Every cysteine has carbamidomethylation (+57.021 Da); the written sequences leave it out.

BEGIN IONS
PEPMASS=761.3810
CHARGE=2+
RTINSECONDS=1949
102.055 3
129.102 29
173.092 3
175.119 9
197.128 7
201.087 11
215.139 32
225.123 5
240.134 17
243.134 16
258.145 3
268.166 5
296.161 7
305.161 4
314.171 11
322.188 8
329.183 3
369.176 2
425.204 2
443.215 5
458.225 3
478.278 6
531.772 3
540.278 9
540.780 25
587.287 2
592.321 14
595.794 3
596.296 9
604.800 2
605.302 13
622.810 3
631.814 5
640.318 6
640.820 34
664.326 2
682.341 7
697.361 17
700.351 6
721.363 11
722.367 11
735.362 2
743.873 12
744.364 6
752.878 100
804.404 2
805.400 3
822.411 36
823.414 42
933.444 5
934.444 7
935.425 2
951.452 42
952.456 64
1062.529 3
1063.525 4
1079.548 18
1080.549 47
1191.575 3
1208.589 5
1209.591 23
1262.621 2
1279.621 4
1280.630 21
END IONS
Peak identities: 175.119 is y1; 322.188 is y2; 478.278 is y4; 592.321 is y5; 721.363 is y6; 822.411 is y7; 951.452 is y8; 1079.548 is y9; 540.278 is y9²⁺; 1208.589 is y10; 604.800 is y10²⁺; 1279.621 is y11; 640.318 is y11²⁺; 243.134 is b2; 314.171 is b3; 443.215 is b4; 700.351 is b6; 305.161 is y2-NH3; 804.404 is y7-H2O; 933.444 is y8-H2O; 1062.529 is y9-NH3; 1191.575 is y10-NH3; 595.794 is y10-H2O²⁺; 225.123 is b2-H2O; 296.161 is b3-H2O; 425.204 is b4-H2O; 682.341 is b6-H2O; 102.055 is a1; 215.139 is a2; 173.092 is int. AE-CO; 201.087 is int. AE; 240.134 is int. EK-H2O; 258.145 is int. EK; 329.183 is int. AEK; 458.225 is int. AEKE; 1063.525 is y9-NH3 M+1
Plausible peptides:
1. ELAEKETENGVFR (0.99)
Mods: none; Chemical formula: C65H104N18O24; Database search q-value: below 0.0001; From protein: DUF21 domain-containing protein (KIW84_020221, A0A9D4Y6S5); Residues: 201-213; Neutral mass: 1520.747 Da

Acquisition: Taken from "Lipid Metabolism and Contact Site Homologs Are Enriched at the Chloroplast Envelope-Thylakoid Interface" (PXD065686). The origin of the sample is Lathyrus oleraceus. Sample details: material: chloroplast membrane fraction; extract: sucrose gradient membrane fraction, in-gel tryptic digest. Cleaved with trypsin. Instrument: Orbitrap Eclipse.